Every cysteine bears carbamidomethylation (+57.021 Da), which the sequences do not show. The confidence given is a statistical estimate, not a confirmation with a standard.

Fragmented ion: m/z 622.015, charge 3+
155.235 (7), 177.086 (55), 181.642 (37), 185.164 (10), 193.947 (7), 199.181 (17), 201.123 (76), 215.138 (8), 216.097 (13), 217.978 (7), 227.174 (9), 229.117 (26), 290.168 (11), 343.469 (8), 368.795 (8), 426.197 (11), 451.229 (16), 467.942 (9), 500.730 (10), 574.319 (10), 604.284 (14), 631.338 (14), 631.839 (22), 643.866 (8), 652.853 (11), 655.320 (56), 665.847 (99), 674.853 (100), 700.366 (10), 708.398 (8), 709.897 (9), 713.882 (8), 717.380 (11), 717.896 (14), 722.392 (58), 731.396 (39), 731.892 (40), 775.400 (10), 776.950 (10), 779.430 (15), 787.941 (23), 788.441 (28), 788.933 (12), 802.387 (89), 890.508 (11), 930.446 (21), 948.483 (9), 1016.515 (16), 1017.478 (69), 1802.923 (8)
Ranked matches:
#1 KPVDLHTVWANSIILSA, very strong
PTMs: none
Monoisotopic mass: 1863.0254 Da
Bonds covered: 8 of 16
Species: Saccharomyces cerevisiae
Precursor neutral mass: 1863.023 Da
Specificity: one end was not made by the enzyme
Order not shown by the fragments: K1-V8, S16-A17
Peak labels: [(177.086, "y2"), (290.168, "y3"), (574.319, "b10^2"), (631.338, "b11^2"), (631.839, "b11^2+i"), (665.847, "b12-18^2"), (674.853, "b12^2"), (722.392, "b13-18^2"), (731.396, "b13^2"), (731.892, "b13^2+i"), (779.430, "b14-17^2"), (787.941, "b14^2"), (788.441, "y8"), (890.508, "b8")]

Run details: This sample is of Saccharomyces cerevisiae origin. Recorded for this sample: strain: BY4741; material: isolated vacuoles; genotype: wild type; time: stationary phase. Peptides were produced with trypsin as the protease. The mass spectrometer used was Orbitrap Eclipse, with HCD as the fragmentation method.